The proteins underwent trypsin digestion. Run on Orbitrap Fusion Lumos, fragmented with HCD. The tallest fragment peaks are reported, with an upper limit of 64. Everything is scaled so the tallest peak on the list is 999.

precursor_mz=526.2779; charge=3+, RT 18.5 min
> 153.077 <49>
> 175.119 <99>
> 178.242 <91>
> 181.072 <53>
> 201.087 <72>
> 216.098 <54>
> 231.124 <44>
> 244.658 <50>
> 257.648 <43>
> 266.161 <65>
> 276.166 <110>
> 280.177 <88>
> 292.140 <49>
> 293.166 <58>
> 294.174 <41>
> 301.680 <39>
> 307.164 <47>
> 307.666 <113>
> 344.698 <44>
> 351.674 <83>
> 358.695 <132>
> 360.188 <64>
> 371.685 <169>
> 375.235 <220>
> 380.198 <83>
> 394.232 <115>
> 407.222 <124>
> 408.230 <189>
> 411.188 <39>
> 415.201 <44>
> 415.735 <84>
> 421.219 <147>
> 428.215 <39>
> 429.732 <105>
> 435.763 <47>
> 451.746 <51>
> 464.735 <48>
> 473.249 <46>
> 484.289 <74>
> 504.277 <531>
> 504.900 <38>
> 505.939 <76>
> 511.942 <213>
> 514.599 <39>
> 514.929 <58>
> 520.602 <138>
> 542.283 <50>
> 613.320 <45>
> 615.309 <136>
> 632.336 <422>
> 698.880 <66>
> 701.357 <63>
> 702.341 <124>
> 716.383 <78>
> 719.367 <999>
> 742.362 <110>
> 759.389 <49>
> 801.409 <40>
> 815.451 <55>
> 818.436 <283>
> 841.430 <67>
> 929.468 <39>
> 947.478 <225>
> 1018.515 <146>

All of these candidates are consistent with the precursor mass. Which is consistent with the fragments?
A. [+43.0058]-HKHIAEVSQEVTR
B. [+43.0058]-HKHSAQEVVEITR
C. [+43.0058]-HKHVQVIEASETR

Candidate A.

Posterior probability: 85%
Fragment annotation:
| m/z | ion |
|---|---|
| 175.119 | y1 |
| 276.166 | y2 |
| 375.235 | y3 |
| 504.277 | y4 |
| 632.336 | y5 |
| 719.367 | y6 |
| 360.188 | y6^2+ |
| 818.436 | y7 |
| 947.478 | y8 |
| 1018.515 | y9 |
| 698.880 | y12^2+ |
| 181.072 | b1 |
| 759.389 | b6 |
| 380.198 | b6^2+ |
| 429.732 | b7^2+ |
| 473.249 | b8^2+ |
| 615.309 | y5-NH3 |
| 307.666 | y5-H2O^2+ |
| 701.357 | y6-H2O |
| 702.341 | y6-NH3 |
| 351.674 | y6-NH3^2+ |
| 801.409 | y7-NH3 |
| 929.468 | y8-H2O |
| 292.140 | b2-NH3 |
| 428.215 | b3-H2O |
| 542.283 | b4-NH3 |
| 613.320 | b5-NH3 |
| 307.164 | b5-NH3^2+ |
| 742.362 | b6-NH3 |
| 371.685 | b6-NH3^2+ |
| 841.430 | b7-NH3 |
| 421.219 | b7-NH3^2+ |
| 464.735 | b8-NH3^2+ |
| 153.077 | a1 |
| 520.602 | p-NH3^3+ |
| 201.087 | int. AE |
| 216.098 | int. SQ |
| 266.161 | int. KH |